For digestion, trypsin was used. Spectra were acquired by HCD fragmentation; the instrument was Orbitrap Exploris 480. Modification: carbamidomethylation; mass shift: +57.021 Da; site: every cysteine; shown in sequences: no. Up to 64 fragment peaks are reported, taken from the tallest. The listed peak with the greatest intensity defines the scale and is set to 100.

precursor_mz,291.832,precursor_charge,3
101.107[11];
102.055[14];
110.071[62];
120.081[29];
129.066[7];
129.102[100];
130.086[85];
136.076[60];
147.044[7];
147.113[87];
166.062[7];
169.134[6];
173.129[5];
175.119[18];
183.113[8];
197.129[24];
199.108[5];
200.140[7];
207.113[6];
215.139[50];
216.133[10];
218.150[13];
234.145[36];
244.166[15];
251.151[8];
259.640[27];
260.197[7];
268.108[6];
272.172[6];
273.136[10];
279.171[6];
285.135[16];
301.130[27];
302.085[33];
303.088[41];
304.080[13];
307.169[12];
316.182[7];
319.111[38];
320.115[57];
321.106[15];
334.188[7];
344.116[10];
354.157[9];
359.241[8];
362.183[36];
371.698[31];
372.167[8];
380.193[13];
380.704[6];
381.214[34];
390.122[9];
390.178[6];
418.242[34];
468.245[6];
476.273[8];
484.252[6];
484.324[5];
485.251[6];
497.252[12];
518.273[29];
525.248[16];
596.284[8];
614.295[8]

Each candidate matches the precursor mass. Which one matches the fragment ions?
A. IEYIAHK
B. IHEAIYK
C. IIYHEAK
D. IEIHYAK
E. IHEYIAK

Option: D; peptide: IEIHYAK. The matched b and y ions number 3 for A, 4 for B, 4 for C, 7 for D and 5 for E.

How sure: 0.99
Annotated peaks:
ion	m/z
y1	147.113
y2	218.150
y3	381.214
y4	518.273
y4²⁺	259.640
y5²⁺	316.182
y6²⁺	380.704
y1-H2O	129.102
y1-NH3	130.086
y2-H2O	200.140
y6-H2O²⁺	371.698
a2	215.139
internal-EIH-H2O	362.183
internal-HYA	372.167
internal-EIH	380.193
internal-IHYA	485.251
Imm-K	101.107
Imm-E	102.055
Imm-H	110.071
Imm-Y	136.076